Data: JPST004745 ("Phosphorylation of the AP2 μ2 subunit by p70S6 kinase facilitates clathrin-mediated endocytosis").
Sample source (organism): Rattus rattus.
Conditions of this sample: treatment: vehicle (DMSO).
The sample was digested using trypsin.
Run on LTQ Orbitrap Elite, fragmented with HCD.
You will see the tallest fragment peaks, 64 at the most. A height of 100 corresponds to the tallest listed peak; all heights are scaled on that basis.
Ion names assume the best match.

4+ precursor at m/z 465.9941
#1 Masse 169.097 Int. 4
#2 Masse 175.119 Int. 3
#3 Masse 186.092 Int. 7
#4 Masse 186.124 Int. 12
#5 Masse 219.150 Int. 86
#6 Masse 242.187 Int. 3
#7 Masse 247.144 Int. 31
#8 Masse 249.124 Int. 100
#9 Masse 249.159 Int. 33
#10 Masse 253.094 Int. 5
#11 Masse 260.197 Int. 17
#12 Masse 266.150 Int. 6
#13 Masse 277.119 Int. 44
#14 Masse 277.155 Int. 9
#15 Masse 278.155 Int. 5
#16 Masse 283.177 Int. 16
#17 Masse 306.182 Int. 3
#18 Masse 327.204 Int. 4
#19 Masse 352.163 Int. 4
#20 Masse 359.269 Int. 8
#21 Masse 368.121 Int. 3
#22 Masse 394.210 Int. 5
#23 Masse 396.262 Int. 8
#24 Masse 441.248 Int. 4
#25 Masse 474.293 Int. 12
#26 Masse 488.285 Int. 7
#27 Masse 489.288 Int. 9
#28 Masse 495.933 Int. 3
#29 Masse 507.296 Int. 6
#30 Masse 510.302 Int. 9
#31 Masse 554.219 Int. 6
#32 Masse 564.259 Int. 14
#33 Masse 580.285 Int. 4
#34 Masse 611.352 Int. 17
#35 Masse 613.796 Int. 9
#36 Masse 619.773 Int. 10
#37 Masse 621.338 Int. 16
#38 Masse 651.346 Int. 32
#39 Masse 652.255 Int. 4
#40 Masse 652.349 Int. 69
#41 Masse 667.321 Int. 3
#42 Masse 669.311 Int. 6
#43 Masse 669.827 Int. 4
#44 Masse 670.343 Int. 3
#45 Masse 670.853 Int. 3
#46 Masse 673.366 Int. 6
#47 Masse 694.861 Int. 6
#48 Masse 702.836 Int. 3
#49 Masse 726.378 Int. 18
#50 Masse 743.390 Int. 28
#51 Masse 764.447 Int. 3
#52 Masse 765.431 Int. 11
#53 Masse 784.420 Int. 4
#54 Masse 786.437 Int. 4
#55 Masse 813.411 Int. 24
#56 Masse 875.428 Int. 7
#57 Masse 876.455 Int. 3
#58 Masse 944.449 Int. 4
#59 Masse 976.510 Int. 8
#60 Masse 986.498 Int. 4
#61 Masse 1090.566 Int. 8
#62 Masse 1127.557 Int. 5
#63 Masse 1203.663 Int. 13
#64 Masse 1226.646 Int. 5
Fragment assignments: 260.197 [y2 +IK] | 359.269 [y3 +V] | 474.293 [y4 +D] | 611.352 [y5 +H] | 306.182 [y5++] | 726.378 [y6 +D] | 813.411 [y7 +S] | 694.861 [y11++] | 743.390 [y12++ +P] | 495.933 [y12+++] | 247.144 [b2 +VF] | 242.187 [y2-H2O] | 219.150 [a2] | 352.163 [internal HDV] | 368.121 [internal DHD] | 396.262 [internal PK[+57.0215]L] | 510.302 [internal PK[+57.0215]LN] | 673.366 [internal PK[+57.0215]LNY]
Best hit: VFEPK[+57.0215]LNYSDHDVIK
Match confidence: 70%
Precursor neutral mass: 1859.947 Da